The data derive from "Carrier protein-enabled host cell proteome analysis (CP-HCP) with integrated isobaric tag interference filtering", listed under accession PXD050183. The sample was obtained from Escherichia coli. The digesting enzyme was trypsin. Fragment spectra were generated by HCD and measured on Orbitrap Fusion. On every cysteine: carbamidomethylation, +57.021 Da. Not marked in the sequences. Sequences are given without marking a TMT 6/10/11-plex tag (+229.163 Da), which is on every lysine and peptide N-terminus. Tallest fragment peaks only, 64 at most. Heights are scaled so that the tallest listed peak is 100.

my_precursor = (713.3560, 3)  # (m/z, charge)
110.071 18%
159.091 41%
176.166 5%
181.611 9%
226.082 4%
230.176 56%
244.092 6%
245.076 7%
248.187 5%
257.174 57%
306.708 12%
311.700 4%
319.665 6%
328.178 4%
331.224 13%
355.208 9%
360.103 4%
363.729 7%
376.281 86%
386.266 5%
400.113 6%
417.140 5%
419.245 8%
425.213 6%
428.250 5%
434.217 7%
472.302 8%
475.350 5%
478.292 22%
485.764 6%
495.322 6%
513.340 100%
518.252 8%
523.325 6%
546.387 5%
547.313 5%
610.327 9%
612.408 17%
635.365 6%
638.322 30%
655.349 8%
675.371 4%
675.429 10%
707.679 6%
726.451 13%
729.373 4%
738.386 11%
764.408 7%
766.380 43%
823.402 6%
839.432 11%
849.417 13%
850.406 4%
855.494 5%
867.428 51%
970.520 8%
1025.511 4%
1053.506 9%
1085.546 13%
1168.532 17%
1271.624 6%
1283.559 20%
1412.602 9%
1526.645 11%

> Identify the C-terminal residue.
Lysine, symbol K.

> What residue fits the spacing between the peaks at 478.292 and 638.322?
Gap 160.030: cysteine (C) with carbamidomethylation, residue mass 160.031.

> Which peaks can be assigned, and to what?
376.281 → y1
513.340 → y2
257.174 → y2^2
612.408 → y3
306.708 → y3^2
726.451 → y4
363.729 → y4^2
855.494 → y5
428.250 → y5^2
970.520 → y6
485.764 → y6^2
1085.546 → y7
1271.624 → y8
331.224 → b1
478.292 → b2
638.322 → b3
766.380 → b4
867.428 → b5
1053.506 → b6
1168.532 → b7
1283.559 → b8
1412.602 → b9
1526.645 → b10
355.208 → y4-NH3^2
419.245 → y5-H2O^2
849.417 → b5-H2O
850.406 → b5-NH3
610.327 → a3
738.386 → a4
839.432 → a5
1025.511 → a6
707.679 → precursor-NH3^3
226.082 → int. EN-H2O
244.092 → int. EN
245.076 → int. DE
360.103 → int. DDE
417.140 → int. WDD
110.071 → immonium H
159.091 → immonium W

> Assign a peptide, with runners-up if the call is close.
TFCQTWDDENVHK, 0.99

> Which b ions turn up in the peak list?
b1, b2, b3, b4, b5, b6, b7, b8, b9 and b10.

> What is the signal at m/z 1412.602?
What appears at m/z 1412.602 is b9, namely the first 9 residues (TFCQTWDDE), charge 1+.